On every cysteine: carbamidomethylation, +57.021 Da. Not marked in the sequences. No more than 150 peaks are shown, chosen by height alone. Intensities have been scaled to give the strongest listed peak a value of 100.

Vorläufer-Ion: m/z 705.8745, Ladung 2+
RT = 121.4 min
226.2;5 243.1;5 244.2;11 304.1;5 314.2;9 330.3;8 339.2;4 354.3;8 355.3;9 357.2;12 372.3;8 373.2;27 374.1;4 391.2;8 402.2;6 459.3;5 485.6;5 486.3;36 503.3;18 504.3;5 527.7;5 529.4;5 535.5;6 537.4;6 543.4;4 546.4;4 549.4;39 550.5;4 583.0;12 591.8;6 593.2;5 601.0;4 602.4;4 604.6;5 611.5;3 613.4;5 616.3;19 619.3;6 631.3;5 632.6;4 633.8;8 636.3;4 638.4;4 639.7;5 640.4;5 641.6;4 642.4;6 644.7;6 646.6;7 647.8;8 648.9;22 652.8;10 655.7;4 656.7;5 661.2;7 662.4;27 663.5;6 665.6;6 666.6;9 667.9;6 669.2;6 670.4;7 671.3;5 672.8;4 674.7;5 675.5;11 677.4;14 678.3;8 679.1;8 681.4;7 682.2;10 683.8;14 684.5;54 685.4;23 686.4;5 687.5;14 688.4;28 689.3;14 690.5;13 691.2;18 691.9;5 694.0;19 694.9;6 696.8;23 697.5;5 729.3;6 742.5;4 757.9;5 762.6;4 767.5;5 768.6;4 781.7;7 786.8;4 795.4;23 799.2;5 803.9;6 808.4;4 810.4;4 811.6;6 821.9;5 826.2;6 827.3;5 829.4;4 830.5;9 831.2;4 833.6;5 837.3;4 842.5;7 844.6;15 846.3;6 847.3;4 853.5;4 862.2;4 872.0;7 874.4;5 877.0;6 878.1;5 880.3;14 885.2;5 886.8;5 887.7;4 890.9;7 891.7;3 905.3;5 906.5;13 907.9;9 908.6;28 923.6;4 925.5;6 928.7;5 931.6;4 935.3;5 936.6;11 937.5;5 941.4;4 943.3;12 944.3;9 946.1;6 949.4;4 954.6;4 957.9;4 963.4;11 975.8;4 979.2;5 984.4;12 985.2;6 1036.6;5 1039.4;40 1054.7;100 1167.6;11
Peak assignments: 244.2 y2, 339.2 b3-H2O, 355.3 y3-NH3, 357.2 b3, 372.3 y3, 486.3 y4-NH3, 503.3 y4, 504.3 y4 M+1, 549.4 b5-H2O, 616.3 y5, 648.9 y11^2, 682.2 b6, 696.8 precursor-H2O^2, 795.4 b7, 844.6 y7, 908.6 b8, 1039.4 b9, 1054.7 y9, 1167.6 b10
Sequences that fit:
- [Carbamyl]-ANQPIDLLMQPK - 85%
Mods: carbamylation on the N-terminus | Precursor mass error: +0.5 ppm | Intensity explained: 31% | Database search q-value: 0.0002 | Protein: Octanoyl-[GcvH]:protein N-octanoyltransferase (lipL, P39648) | Taxon: Bacillus subtilis | Residues the ladder does not order: N2-Q3, P4-I5, P11-K12

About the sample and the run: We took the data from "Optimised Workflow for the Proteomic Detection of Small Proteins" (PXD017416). Organism(s): Bacillus subtilis subsp. subtilis str. 168. Experimental condition: strain: 168 trp+; material: cells; extract: Lys-C digest; method: LTQ Orbitrap Elite, CID. MS2 fragmentation method: CID. Fragment tolerance: 0.5 m/z.